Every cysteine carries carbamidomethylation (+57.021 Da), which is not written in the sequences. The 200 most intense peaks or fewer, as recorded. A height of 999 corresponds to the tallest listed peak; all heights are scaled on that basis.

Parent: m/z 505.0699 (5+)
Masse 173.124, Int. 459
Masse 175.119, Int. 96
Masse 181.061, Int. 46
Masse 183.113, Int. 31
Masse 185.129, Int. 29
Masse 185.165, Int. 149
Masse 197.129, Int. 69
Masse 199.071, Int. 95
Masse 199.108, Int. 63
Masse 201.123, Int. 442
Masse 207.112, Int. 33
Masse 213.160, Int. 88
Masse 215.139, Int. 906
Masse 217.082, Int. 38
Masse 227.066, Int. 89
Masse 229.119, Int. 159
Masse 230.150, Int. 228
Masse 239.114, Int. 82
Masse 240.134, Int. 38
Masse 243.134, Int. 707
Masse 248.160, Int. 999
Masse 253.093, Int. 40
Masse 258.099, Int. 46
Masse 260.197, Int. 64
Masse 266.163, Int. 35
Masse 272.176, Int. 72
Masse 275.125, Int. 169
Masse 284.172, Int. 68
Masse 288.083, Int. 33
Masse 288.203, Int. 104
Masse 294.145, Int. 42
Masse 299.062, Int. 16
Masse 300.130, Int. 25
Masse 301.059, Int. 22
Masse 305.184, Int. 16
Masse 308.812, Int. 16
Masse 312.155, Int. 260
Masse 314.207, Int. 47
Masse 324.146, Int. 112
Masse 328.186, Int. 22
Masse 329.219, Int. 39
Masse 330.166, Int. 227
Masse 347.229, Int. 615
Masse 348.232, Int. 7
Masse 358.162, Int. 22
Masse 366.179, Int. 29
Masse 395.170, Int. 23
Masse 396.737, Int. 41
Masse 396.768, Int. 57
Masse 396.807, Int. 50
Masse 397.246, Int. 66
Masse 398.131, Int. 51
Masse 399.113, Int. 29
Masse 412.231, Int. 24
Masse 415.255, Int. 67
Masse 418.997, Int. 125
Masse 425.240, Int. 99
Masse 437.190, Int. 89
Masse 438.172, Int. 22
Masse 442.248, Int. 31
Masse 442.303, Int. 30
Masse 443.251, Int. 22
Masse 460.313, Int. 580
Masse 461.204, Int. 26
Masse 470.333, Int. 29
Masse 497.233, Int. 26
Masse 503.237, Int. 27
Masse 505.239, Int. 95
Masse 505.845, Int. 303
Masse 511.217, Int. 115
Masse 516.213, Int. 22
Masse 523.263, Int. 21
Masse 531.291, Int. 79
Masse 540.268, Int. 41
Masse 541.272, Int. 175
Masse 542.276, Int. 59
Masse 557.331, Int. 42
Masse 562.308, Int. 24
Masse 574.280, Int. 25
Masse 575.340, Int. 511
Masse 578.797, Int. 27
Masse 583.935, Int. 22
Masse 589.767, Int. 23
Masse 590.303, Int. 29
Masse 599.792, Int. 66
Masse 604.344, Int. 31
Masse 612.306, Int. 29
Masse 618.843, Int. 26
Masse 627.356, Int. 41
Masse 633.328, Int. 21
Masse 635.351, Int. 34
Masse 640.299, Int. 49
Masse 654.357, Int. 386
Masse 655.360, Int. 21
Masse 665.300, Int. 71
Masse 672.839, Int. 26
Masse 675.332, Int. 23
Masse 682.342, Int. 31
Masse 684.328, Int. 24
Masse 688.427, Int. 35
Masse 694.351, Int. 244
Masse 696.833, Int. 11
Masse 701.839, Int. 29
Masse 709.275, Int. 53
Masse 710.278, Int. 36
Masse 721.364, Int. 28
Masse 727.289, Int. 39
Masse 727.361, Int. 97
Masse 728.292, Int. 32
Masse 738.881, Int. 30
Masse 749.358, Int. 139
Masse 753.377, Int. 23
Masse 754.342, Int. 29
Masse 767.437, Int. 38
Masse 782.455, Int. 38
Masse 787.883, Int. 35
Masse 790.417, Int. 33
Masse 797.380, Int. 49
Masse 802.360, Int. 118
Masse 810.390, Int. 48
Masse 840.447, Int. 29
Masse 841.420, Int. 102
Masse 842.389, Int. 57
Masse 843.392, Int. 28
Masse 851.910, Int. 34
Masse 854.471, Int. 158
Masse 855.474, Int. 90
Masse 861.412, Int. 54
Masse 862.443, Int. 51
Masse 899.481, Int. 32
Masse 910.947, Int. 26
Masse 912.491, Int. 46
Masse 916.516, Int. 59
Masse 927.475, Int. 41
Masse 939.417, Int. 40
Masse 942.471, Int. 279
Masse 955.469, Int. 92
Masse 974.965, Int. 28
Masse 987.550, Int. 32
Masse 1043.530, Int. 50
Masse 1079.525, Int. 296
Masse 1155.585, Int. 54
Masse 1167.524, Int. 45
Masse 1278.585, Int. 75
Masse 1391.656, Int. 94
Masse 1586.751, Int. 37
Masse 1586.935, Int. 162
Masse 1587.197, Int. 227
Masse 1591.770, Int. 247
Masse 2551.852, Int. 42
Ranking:
  LESILTTHHHLDHAGGNLDLVTK 0.90
Mods: none; Elemental formula: C110H177N33O35; Theoretical neutral mass: 2520.3085 Da; Error: +1.8 ppm; Intensity explained: 47%; Bond coverage: 9 of 22
Labelled peaks: 248.160 y2 | 215.139 a2 | 243.134 b2 | 347.229 y3 | 460.313 y4 | 575.340 y5 | 201.123 internal SI | 312.155 b3-H2O | 230.150 y2-H2O | 330.166 b3 | 275.125 internal HH | 229.119 internal LD | 185.165 internal LV-CO | 425.240 b4-H2O | 199.071 internal ES-H2O | 213.160 internal LV | 239.114 internal TH | 415.255 internal SILT | 916.516 y9 | 314.207 internal SIL | 557.331 y5-H2O | 253.093 internal DH | 329.219 y3-H2O | 217.082 internal ES | 688.427 y6 | 987.550 y10 | 899.481 y9-NH3 | 183.113 internal SI-H2O | 442.303 y4-H2O | 366.179 internal HLD | 503.237 internal HHLD | 300.130 internal AGGN | 328.186 internal DLV | 443.251 internal ESIL | 348.232 y3 13C

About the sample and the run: Derived from Schistosoma mansoni. Experimental condition: material: esophageal fragment; time: adult, 45 days after mouse infection. The sample was digested using trypsin.